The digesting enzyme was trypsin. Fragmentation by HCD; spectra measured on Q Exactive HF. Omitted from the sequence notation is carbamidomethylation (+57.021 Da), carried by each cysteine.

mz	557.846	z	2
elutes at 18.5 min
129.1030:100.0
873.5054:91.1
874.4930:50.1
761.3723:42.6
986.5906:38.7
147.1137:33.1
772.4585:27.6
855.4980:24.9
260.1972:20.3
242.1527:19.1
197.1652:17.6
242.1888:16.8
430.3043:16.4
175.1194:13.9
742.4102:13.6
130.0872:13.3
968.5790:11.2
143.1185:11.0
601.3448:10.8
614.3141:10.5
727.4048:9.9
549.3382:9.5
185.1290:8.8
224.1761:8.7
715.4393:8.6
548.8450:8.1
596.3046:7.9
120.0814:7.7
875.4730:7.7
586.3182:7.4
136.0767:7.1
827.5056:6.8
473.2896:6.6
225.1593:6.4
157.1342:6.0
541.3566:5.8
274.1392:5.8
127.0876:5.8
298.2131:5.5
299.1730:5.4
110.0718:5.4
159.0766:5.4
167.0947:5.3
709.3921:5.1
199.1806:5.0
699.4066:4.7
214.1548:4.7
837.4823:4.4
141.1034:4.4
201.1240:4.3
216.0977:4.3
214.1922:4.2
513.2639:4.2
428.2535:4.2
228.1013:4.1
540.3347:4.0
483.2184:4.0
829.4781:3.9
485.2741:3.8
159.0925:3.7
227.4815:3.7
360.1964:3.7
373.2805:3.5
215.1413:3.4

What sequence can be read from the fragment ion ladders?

Since the precursor at m/z 557.846 has charge 2+, its neutral mass is 1113.677 Da.

y ions in order from the C-terminus, measured from water plus a proton (19.018):
y1 147.1137: +128.0959 = K
y2 260.1972: +113.0835 = L/I
y3 373.2805: +113.0833 = L/I
y4 430.3043: +57.0238 = G
y? 715.4393: +285.1350 = a gap, perhaps E + R, or V + W
y? 772.4585: +57.0192 = G
y? 873.5054: +101.0469 = T
y? 986.5906: +113.0852 = L/I
From: last y ion; to: whole peptide (MH+); difference: 128.09 = K

b ladder from the N-terminus, baseline proton = 1.007:
b2 242.1888: +241.1815 = a gap, perhaps K + L/I
b? 742.4102: +500.2214 = residues left unassigned
b? 855.4980: +113.0878 = L/I
b? 968.5790: +113.0810 = L/I
Delta mass, final b ion to full peptide (MH+ minus water): 128.10 = K

What the steps support is KLTG<gap 285.1350>GLLK; they leave the rest open. L is written for L/I.

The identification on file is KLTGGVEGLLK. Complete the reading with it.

GVE accounts for the 285.1350 gap (calc. 285.132).
Its calculated mass is 1113.676 Da, and the precursor gives 1113.677.

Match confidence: 0.99
Fragment matches: 129.10 y1-H2O | 130.09 y1-NH3 | 147.11 y1 | 159.08 TG internal | 214.19 a2 | 215.14 LT internal | 216.10 TGG internal | 224.18 b2-H2O | 225.16 b2-NH3 | 242.19 b2 | 260.20 y2 | 373.28 y3 | 428.25 b9^2 | 430.30 y4 | 548.85 precursor-H2O^2 | 549.34 precursor-NH3^2 | 715.44 y7 | 742.41 b8 | 772.46 y8 | 827.51 a9 | 837.48 b9-H2O | 855.50 b9 | 873.51 y9 | 968.58 b10 | 986.59 y10